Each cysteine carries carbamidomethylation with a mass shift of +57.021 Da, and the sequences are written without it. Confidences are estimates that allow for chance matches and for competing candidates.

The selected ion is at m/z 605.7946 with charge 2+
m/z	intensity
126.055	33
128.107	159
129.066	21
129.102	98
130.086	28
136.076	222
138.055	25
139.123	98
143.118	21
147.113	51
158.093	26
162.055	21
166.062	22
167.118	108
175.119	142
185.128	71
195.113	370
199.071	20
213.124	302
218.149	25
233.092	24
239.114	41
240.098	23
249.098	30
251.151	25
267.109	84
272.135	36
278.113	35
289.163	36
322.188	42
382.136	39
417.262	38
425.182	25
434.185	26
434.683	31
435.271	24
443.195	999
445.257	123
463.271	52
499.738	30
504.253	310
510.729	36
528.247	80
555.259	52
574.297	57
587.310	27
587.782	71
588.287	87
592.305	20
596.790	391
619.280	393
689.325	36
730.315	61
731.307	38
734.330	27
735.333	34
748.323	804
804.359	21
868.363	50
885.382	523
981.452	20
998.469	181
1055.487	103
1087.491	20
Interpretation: [Acetyl]-LGIHEDSQNR - 85%
Error: +0.7 ppm
Precursor neutral mass: 1209.575 Da
Marked peaks: y7++ (443.195), y6 (748.323), y7 (885.382), y5 (619.280), parent-H2O++ (596.790), b2-H2O (195.113), y4 (504.253), b2 (213.124), y8 (998.469), a1 (128.107), y1 (175.119), b4-H2O (445.257), y9 (1055.487), int HE (267.109), y9++ (528.247), a2 (185.128), y6-H2O (730.315), b5-H2O (574.297), b4 (463.271), y7-NH3 (868.363), int HE-CO (239.114), int HED (382.136), b6-H2O (689.325), y2-NH3 (272.135), y2 (289.163), y7-NH3++ (434.683), y8++ (499.738), int HE-H2O (249.098), y7-H2O++ (434.185), y1-NH3 (158.093), int IH (251.151), a4 (435.271), b5 (592.305)

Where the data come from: Sample species: Bombyx mori. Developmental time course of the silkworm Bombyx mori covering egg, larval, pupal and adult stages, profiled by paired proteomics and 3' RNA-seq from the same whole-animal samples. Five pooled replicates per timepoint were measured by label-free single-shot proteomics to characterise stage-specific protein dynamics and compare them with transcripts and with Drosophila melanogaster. Experimental condition: material: whole animal; time: egg, freshly laid (white); stage: egg. Protease: trypsin. These are HCD spectra acquired on Orbitrap Exploris 480.